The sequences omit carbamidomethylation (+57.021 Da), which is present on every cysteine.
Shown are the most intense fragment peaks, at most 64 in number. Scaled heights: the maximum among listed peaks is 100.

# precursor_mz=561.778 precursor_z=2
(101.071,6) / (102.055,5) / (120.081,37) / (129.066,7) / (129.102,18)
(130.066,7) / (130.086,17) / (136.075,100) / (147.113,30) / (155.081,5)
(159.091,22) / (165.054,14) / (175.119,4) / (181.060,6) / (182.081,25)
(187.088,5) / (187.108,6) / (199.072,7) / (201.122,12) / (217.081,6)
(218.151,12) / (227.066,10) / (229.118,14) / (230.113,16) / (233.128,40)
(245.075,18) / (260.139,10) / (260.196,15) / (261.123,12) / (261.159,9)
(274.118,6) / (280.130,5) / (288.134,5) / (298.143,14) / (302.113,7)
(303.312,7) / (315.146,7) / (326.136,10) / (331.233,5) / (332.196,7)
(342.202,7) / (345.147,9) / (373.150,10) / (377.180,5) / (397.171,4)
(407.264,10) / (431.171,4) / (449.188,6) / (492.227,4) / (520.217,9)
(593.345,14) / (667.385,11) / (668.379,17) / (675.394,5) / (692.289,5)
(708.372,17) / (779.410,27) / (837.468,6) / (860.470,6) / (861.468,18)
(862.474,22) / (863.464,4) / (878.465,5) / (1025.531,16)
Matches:
1) EDVADWFIK, 99%
Modified residues: none
Chemical formula: C53H75N11O16
Calculated monoisotopic mass: 1121.5393 Da
Explained intensity: 36%
Backbone bonds with an ion: 7 of 8
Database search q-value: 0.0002
Precursor neutral mass: 1121.541 Da
Order not fixed by the main ion series: E1-D2
Marked peaks: 102.055 a1, 120.081 imm F, 129.102 y1-H2O, 130.086 y1-NH3, 147.113 y1, 159.091 imm W, 217.081 a2, 227.066 b2-H2O, 245.075 b2, 260.196 y2, 326.136 b3-H2O, 373.150 int(ADW), 397.171 b4-H2O, 407.264 y3, 520.217 int(ADWF), 593.345 y4, 708.372 y5, 779.410 y6, 860.470 y7-H2O, 878.465 y7

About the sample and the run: The digestion used trypsin. MS/MS fragmentation: HCD.